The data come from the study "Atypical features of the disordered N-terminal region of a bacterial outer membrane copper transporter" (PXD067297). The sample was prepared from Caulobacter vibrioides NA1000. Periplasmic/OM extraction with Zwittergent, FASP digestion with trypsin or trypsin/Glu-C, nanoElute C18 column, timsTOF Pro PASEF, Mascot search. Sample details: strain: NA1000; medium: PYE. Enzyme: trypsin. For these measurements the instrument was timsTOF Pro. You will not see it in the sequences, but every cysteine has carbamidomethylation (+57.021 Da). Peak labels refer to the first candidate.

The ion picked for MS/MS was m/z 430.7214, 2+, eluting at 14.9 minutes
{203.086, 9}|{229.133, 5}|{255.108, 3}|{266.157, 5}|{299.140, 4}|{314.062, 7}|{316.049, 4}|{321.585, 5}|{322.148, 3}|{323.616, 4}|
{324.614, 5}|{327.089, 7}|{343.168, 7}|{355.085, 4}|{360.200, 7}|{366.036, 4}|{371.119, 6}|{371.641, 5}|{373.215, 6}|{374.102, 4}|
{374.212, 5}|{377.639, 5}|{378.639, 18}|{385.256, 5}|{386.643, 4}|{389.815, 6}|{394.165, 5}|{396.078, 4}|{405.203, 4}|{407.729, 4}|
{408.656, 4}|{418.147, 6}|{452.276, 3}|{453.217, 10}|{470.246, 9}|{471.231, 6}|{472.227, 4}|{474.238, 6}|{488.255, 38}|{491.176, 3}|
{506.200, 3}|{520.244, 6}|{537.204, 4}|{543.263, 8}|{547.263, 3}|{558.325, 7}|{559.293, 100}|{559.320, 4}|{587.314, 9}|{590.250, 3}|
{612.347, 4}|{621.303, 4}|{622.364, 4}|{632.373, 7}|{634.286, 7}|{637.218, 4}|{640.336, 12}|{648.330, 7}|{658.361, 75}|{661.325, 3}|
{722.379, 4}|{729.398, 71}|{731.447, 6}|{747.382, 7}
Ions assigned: 360.200 [y(3)], 488.255 [y(4)], 559.293 [y(5)], 658.361 [y(6)], 729.398 [y(7)], 203.086 [b(2)], 343.168 [y(3)-NH3], 470.246 [y(4)-H2O], 471.231 [y(4)-NH3]
Plausible peptides:
1. MAVAQANR - 99%
Modifications: none
Elemental formula: C34H61N13O11S
Precursor mass error: -6.0 ppm
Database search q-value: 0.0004
Protein match: Glycosyltransferase (CCNA_03277, A0A0H3CEG8)
Organism: Caulobacter vibrioides